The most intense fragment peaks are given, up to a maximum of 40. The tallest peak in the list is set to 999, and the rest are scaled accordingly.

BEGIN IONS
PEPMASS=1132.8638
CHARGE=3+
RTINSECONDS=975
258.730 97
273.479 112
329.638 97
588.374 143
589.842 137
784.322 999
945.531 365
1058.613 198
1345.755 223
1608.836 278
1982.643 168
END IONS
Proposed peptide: DYDRYAPLSDENTTM(+15.99)TYSQALEEVLNTLK
Estimated probability: 60%
Neutral mass: 3395.570 Da
Annotation: y5 = 588.37 | y8 = 945.53 | y9 = 1058.61 | y14 = 1608.84 | b6 = 784.32

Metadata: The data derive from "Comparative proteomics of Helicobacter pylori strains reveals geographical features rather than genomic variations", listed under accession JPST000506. Experimental condition: organism: Helicobacter pylori. Digestion: trypsin.